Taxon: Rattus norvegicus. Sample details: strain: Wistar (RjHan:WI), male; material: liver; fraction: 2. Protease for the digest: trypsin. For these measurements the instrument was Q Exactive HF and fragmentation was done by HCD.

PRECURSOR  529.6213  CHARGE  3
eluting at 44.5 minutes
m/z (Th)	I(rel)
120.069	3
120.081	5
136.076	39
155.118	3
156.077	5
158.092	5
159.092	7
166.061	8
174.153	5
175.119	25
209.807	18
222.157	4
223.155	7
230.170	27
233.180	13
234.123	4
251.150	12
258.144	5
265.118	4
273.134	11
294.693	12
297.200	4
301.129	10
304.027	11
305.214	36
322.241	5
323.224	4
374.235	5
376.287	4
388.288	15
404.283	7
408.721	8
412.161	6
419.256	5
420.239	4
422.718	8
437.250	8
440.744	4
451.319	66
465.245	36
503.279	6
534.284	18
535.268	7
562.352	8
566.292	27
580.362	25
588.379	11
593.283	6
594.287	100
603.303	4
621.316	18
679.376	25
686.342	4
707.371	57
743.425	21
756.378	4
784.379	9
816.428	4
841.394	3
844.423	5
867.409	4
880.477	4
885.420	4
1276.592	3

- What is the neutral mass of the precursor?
  From (m/z − 1.00728) × 3 we get 1585.842 Da.

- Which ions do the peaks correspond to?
  y1	451.319
y2	580.362
y3	743.425
y4	880.477
y4^2	440.744
b1	465.245
b2	594.287
b3	707.371
b4	844.423
b4^2	422.718
y2-H2O	562.352
a1	437.250
a2	566.292
a3	679.376
internal-LH-CO	223.155
internal-LH	251.150
internal-HY-CO	273.134
internal-HY	301.129
Y immonium	136.076
cleaved tag	305.214

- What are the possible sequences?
  (+304.21)-C(+57.02)ELHYEK(+304.21) (0.99)